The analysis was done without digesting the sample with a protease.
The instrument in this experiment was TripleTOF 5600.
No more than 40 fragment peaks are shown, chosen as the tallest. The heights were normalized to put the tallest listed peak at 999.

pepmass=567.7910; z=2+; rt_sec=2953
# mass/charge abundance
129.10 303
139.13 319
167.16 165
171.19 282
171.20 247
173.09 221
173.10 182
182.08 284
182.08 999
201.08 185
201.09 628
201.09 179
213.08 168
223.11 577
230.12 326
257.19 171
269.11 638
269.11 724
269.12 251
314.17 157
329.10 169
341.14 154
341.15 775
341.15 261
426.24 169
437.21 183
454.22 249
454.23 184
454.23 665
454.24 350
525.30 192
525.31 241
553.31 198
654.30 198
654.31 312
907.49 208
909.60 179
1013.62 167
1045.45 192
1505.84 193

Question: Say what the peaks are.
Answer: 182.08 y1 +Y, 269.11 y2 +S, 201.09 b2 +AE, 314.17 b3 +I, 654.31 b6 +PDQ, 173.09 a2, 341.15 PDQ internal, 454.23 IPDQ internal

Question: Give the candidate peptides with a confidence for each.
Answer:
- AEIPDQLVSY	99%

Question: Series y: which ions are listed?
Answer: y1 and y2.

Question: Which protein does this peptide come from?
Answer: Copine-5 (CPNE5, Q9HCH3), residues 548 to 557.

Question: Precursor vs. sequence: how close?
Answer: Expected m/z 567.7875; deviation +6.2 ppm.